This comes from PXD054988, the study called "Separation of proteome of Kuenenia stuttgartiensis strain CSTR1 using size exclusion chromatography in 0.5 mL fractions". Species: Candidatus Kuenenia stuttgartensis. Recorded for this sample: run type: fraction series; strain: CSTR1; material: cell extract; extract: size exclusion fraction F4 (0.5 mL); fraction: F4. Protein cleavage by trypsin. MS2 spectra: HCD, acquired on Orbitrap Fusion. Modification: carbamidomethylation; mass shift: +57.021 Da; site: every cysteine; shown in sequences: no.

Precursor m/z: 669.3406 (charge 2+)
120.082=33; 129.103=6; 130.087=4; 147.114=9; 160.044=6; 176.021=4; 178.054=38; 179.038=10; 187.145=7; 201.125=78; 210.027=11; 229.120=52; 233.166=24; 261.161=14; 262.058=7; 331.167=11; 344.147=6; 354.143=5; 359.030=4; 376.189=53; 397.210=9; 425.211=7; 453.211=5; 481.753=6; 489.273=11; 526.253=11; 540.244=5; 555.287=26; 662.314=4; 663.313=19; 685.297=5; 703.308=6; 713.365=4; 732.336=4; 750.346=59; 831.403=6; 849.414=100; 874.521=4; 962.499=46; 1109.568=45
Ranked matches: {"DIFIVSHESYK": 0.99}
Elemental formula: C62H92N14O19; Mass error: +0.2 ppm; Share of listed intensity explained: 83%; Organism: Kuenenia stuttgartiensis; Neutral mass: 1336.667 Da
Assignments:
ion	m/z
y1	147.114
y3	397.210
y4	526.253
y5	663.313
y6	750.346
y7	849.414
y7++	425.211
y8	962.499
y8++	481.753
y9	1109.568
y9++	555.287
b2	229.120
b3	376.189
b4	489.273
y1-H2O	129.103
y1-NH3	130.087
y6-H2O	732.336
y7-H2O	831.403
a2	201.125
int(IF-CO)	233.166
int(IF)	261.161
int(SHE)	354.143
int(VSHE)	453.211
Imm-F	120.082